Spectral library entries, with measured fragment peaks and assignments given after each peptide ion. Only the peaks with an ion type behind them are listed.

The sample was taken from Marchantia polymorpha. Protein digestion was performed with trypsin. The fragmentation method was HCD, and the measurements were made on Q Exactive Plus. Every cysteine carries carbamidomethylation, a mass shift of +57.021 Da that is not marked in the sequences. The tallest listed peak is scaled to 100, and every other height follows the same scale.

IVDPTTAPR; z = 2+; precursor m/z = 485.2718
145.097[19] "internal-TA-28"
173.092[17] "internal-TA"
175.119[17] "y1"
185.164[66] "a2"
213.159[22] "b2"
321.682[22] "y6^2"
328.186[9] "b3"
343.208[6] "y3"
444.256[10] "y4"
545.303[12] "y5"
642.356[100] "y6"
757.382[47] "y7"
ID confidence: confident, 99%

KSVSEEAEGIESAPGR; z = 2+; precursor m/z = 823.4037
329.193[61] "y3"
400.230[32] "y4"
487.259[34] "y5"
616.304[39] "y6"
786.406[100] "y8"
814.397[99] "prec-18^2"
860.389[30] "b8"
915.450[45] "y9"
986.478[58] "y10"
1115.529[51] "y11"
1244.572[34] "y12"
1331.598[74] "y13"
1430.654[41] "y14"
1517.687[56] "y15"
ID confidence: confident, 99%

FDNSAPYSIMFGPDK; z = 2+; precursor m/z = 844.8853
120.081[33] "immonium F"
202.082[10] "internal-NS"
230.077[4] "internal-DN"
235.107[6] "a2"
263.102[18] "b2"
273.118[5] "internal-NSA"
359.192[6] "y3"
377.144[11] "b3"
388.145[5] "internal-DNSA"
416.213[20] "y4"
446.165[10] "b4-18"
464.176[7] "b4"
517.202[8] "b5-18"
518.187[4] "b5-17"
535.213[6] "b5"
563.282[18] "y5"
577.781[7] "y10^2"
694.321[18] "y6"
894.439[11] "y8"
1057.499[6] "y9"
1154.552[100] "y10"
1225.589[12] "y11"
1312.627[6] "y12"
ID confidence: confident, 99%

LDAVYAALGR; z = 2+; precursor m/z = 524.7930
136.075[8] "immonium Y"
143.118[35] "internal-AV-28"
171.113[19] "internal-AV"
175.119[11] "y1"
201.123[21] "a2"
229.118[52] "b2"
232.140[5] "y2"
286.139[26] "internal-DAV"
300.155[50] "b3"
306.142[4] "internal-YAA"
345.224[5] "y3"
371.228[10] "a4"
399.225[5] "b4"
416.260[16] "y4"
487.298[31] "y5"
650.362[100] "y6"
749.428[22] "y7"
820.466[32] "y8"
935.491[19] "y9"
ID confidence: confident, 99%

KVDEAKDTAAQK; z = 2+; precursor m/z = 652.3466
101.071[14] "immonium Q"
101.107[7] "a1"
129.102[100] "y1-18"
130.086[11] "y1-17"
147.113[23] "y1"
228.171[10] "b2"
257.161[7] "y2-18"
258.144[18] "y2-17"
275.171[7] "y2"
343.198[8] "b3"
346.210[7] "y3"
518.296[20] "y5"
538.762[29] "y10^2"
588.301[25] "y11^2"
633.323[18] "y6"
643.341[13] "prec-18^2"
643.835[37] "prec-17^2"
671.375[10] "b6"
761.414[13] "y7"
832.449[17] "y8"
961.491[8] "y9"
1029.517[18] "b10"
1076.517[37] "y10"
1157.584[10] "b11"
1175.593[17] "y11"
ID confidence: confident, 99%

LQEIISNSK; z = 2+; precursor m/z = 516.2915
101.071[4] "immonium Q"
102.055[4] "immonium E"
129.102[7] "y1-18"
147.113[9] "y1"
214.155[7] "a2"
215.139[5] "internal-EI-28"
225.123[33] "b2-17"
230.113[4] "internal-QE-28"
234.144[12] "y2"
242.150[65] "b2"
243.133[7] "internal-EI"
258.108[7] "internal-QE"
331.160[5] "y3-17"
348.187[16] "y3"
354.165[8] "b3-17"
356.218[4] "internal-EII"
371.193[25] "b3"
417.209[4] "y4-18"
418.193[9] "y4-17"
435.219[59] "y4"
450.743[35] "y8-18^2"
484.273[4] "b4"
531.278[4] "y5-17"
548.303[46] "y5"
661.389[36] "y6"
772.420[13] "y7-18"
790.430[100] "y7"
901.462[29] "y8-17"
918.486[10] "y8"
ID confidence: confident, 99%